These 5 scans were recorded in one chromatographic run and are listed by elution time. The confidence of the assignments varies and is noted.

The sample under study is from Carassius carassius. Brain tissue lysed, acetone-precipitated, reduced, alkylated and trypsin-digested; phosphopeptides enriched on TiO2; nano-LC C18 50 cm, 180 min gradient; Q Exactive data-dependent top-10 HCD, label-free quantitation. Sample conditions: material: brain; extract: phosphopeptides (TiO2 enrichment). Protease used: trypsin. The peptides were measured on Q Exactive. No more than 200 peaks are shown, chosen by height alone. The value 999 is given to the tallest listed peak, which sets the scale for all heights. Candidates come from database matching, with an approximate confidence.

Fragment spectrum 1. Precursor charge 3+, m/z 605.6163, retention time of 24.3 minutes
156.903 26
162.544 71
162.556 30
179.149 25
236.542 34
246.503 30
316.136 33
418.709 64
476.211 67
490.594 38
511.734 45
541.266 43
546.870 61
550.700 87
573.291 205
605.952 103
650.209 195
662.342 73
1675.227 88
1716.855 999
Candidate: RRTGS[Phospho]NAQAMLSDTAR (40%); else RRT[Phospho]GSNAQAMLSDTAR (20%); else other (40%)
The site of the modification is ambiguous.
Identified fragments under the best match: 476.211 (b8++); 511.734 (b9++); 662.342 (y6)

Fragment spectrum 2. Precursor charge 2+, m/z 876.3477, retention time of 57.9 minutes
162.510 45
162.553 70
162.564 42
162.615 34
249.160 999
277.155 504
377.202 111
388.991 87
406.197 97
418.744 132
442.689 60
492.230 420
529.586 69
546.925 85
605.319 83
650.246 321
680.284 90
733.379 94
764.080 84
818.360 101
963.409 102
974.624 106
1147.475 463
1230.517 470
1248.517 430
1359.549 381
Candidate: YLETS[Phospho]DDDQIDTEK (98%)
Intensity explained: 60%; Bonds covered: 7 of 13
Identified fragments: 249.160 (a2); 277.155 (b2); 377.202 (y3); 406.197 (b3); 492.230 (y4); 605.319 (y5); 733.379 (y6); 963.409 (y8); 1147.475 (y10-H3PO4); 1248.517 (y11-H3PO4)

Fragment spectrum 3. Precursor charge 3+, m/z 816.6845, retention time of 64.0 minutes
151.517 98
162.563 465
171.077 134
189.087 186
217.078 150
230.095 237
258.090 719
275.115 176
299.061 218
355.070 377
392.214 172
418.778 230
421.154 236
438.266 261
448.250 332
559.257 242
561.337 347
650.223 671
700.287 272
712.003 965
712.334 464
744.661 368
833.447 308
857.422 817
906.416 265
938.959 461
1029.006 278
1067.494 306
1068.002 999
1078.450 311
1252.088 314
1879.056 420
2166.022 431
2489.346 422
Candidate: SEPC[Carbamidomethyl]YPDKQLDS[Phospho]DGSQISVSR (90%)
Intensity explained: 30%; Bonds covered: 5 of 20
Identified fragments: 189.087 (a2); 217.078 (b2); 421.154 (int PC[Carbamidomethyl]Y); 448.250 (y4); 561.337 (y5); 744.661 (y19+++); 833.447 (y8); 857.422 (y16-H3PO4++); 906.416 (y16++); 938.959 (y17-H3PO4++); 1067.494 (y19-H3PO4++)

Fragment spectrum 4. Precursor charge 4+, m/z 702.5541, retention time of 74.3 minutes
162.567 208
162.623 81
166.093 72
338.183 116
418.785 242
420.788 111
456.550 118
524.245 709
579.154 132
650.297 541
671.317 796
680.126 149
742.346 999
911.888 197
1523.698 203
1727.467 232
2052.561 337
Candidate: EKEEGQIDS[Phospho]EVRPMNNEAFGEYR (60%); else other (40%)
Identified fragments: 338.183 (y2); 524.245 (y4); 671.317 (y5); 742.346 (y6); 911.888 (b15++)

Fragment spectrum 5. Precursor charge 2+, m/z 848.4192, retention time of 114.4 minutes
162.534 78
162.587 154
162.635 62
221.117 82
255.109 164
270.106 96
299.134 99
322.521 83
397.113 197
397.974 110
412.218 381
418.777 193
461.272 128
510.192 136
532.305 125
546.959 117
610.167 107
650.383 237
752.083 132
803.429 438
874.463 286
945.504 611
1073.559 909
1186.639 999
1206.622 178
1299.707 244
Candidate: S[Phospho]TQLLQAAAAEASLNK (65%); else ST[Phospho]QLLQAAAAEASLNK (30%)
The site of the modification is ambiguous.
Identified fragments under the best match: 299.134 (b3-H3PO4); 397.113 (b3); 412.218 (b4-H3PO4); 461.272 (y4); 510.192 (b4); 532.305 (y5); 803.429 (y8); 874.463 (y9); 945.504 (y10); 1073.559 (y11); 1186.639 (y12); 1299.707 (y13)